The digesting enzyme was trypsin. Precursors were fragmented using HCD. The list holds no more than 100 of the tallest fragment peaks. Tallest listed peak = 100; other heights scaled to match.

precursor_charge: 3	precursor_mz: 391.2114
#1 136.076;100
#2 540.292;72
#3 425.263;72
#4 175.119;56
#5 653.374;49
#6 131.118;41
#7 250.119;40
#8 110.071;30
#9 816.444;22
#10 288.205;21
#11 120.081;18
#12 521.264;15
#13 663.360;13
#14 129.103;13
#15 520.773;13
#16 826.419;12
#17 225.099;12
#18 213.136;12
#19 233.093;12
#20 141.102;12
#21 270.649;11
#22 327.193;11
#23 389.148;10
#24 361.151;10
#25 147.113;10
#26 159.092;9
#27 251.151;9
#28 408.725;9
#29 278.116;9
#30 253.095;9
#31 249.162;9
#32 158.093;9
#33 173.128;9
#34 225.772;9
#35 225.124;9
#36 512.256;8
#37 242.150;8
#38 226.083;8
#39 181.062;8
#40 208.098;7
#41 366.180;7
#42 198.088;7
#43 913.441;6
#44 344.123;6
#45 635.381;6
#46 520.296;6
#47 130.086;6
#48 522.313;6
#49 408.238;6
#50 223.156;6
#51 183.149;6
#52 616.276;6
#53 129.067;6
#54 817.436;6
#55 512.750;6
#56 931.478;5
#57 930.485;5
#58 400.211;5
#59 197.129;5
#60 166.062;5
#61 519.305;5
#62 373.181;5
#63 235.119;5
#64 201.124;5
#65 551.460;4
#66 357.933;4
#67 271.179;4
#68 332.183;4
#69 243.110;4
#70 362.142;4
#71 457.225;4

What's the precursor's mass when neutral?
It is 1170.612 Da, since (m/z − 1.00728) × 3 gives that value.

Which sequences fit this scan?
LQNYLDHLR, high, 99%

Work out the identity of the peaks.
{"immonium H": 110.071, "immonium Y": 136.076, "y(1)-NH3": 158.093, "y(1)": 175.119, "y(3)(2+)": 213.136, "HL-CO internal": 223.156, "DH-CO internal": 225.099, "b(2)-NH3": 225.124, "b(2)": 242.150, "QN internal": 243.110, "NY-CO internal": 250.119, "HL internal": 251.151, "DH internal": 253.095, "y(4)(2+)": 270.649, "y(2)-NH3": 271.179, "NY internal": 278.116, "y(2)": 288.205, "y(5)(2+)": 327.193, "LDH internal": 366.180, "y(6)-NH3(2+)": 400.211, "y(3)-NH3": 408.238, "y(6)(2+)": 408.725, "y(3)": 425.263, "y(8)-H2O(2+)": 520.773, "y(8)-NH3(2+)": 521.264, "y(4)": 540.292, "y(5)": 653.374, "y(6)": 816.444, "y(7)": 930.485}

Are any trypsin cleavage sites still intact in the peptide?
No site was missed.

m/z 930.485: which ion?
m/z 930.485 corresponds to y(7), i.e. the last 7 residues (NYLDHLR), charge 1+.

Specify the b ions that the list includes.
b2.

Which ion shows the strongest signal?
You are looking at immonium Y at m/z 136.076, which corresponds to the immonium ion of tyrosine.